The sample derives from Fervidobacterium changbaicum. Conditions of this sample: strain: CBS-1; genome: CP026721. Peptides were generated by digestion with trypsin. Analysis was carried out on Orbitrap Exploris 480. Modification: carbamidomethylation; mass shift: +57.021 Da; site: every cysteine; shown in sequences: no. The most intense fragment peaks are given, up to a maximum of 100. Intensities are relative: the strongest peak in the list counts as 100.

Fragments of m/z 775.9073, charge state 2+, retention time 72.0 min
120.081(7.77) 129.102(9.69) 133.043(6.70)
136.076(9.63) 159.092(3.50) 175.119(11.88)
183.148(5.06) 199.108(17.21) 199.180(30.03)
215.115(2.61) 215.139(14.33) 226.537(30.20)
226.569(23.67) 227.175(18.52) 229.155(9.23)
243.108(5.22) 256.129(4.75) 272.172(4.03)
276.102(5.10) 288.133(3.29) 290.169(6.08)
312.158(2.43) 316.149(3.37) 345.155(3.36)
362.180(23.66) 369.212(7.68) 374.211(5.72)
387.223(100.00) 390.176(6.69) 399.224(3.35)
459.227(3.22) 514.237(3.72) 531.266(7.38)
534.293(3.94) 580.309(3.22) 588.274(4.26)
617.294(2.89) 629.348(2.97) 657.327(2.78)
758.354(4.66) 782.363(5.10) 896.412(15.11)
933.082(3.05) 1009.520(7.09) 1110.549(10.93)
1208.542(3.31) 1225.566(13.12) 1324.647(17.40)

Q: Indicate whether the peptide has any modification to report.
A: None to report.

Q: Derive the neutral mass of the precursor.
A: 1549.800 Da, i.e. (m/z − 1.00728) × 2.

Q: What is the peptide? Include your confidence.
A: IIVDTLNSDLYER
Estimated probability: 0.99

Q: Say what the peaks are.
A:
y_1 175.119
y_4 580.309
y_6 782.363
y_7 896.412
y_9 1110.549
y_10 1225.566
y_11 1324.647
b_2 227.175
y_10-17 1208.542
a_2 199.180
int. VDT 316.149
imm. Y 136.076

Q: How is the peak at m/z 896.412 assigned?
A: That's y_7 at m/z 896.412, in other words the last 7 residues (NSDLYER), charge 1+.

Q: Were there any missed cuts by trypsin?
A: Zero.

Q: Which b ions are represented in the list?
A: b2.